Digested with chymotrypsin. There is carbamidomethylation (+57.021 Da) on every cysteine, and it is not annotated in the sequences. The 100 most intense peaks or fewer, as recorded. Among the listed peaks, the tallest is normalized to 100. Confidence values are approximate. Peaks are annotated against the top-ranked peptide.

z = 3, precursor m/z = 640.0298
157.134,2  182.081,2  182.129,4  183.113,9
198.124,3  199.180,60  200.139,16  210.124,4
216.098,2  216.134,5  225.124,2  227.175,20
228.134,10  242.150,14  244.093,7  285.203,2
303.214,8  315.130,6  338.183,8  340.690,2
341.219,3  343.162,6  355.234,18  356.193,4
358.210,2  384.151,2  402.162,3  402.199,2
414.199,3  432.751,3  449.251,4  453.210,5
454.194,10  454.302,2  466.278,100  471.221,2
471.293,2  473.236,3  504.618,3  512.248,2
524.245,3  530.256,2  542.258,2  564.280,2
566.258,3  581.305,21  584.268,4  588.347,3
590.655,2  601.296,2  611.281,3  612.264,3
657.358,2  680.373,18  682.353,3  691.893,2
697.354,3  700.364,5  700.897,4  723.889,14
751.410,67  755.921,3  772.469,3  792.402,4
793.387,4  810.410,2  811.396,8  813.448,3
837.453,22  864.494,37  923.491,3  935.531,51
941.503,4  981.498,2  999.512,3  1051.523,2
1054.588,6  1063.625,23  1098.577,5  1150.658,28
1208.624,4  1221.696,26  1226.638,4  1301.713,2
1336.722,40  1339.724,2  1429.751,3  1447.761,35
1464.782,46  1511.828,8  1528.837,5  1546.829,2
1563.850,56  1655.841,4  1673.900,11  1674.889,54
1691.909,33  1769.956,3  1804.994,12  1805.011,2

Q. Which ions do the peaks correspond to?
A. 466.278 is y3, 751.410 is y6, 199.180 is a2, 1563.850 is y14, 1674.889 is y15-NH3, 935.531 is y8, 1464.782 is y13, 1336.722 is y12, 864.494 is y7, 1447.761 is y13-NH3, 1691.909 is y15, 1150.658 is y10, 1221.696 is y11, 1063.625 is y9, 837.453 is b8-H2O, 581.305 is y4, 227.175 is b2, 355.234 is b3, 680.373 is y5, 200.139 is int. KA, 723.889 is y13-H2O²⁺, 242.150 is int. LQ, 1804.994 is y16, 1673.900 is y15-H2O, 228.134 is int. QV, 338.183 is y2, 244.093 is int. QD, 343.162 is int. VQD, 315.130 is int. QDA, 1054.588 is b10, 216.134 is int. SK, 449.251 is y3-NH3, 356.193 is int. QVQ, 341.219 is int. LQV, 432.751 is y7²⁺, 414.199 is int. VQDA, 198.124 is int. SK-H2O, 402.162 is int. QDAS, 471.221 is int. QVQD, 340.690 is y5²⁺, 454.302 is b4, 1546.829 is y14-NH3, 564.280 is y4-NH3, 285.203 is int. KR, 216.098 is int. QD-CO, 182.081 is y1, 358.210 is int. ASKA, 402.199 is int. DASK

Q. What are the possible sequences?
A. LLQVQDASKAIAVDKRY (very strong, 99%)

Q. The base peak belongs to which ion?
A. m/z 466.278: y3, the last 3 residues (KRY), charge 1+.

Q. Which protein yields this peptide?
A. ADP/ATP translocase (Q17407), residues 39 to 55; number of other genes with the same peptide: 1.

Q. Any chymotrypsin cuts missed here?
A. Missed cleavage count: 2; located after L1 and L2.